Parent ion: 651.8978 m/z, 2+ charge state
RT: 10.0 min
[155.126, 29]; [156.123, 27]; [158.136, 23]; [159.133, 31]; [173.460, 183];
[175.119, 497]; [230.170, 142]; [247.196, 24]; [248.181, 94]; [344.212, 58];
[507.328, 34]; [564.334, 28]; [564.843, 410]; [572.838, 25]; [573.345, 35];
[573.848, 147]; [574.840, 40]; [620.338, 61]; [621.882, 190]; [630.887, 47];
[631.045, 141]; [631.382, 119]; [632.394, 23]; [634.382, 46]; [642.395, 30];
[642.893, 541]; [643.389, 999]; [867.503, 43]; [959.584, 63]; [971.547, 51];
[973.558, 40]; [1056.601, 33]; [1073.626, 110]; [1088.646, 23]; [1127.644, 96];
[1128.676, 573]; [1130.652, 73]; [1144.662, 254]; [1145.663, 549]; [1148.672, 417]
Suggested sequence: [TMT6plex]-NAQK[TMT6plex]IDR (prob. 80%); alternatively anything else (prob. 20%)
Neutral mass: 1301.781 Da
Matched peaks:
| m/z | ion |
|---|---|
| 175.119 | y1 |
| 230.170 | tag ion |
| 344.212 | b1 |
| 507.328 | b5 2+ |
| 564.843 | b6 2+ |
| 642.893 | prec-H2O 2+ |
| 643.389 | prec-NH3 2+ |
| 959.584 | y6 |
| 1128.676 | b6 |

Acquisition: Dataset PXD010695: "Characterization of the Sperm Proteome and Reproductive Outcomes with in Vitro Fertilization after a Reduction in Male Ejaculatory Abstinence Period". The sample derives from Homo sapiens. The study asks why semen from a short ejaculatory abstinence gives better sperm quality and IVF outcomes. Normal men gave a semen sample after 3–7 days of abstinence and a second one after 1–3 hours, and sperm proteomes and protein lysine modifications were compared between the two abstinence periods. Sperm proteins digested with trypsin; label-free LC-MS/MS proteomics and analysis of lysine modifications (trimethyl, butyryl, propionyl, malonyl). Sample details: material: sperm from semen; clinical group: normal. Proteins were subjected to digestion with trypsin. MS/MS on Orbitrap Fusion, fragmentation by HCD.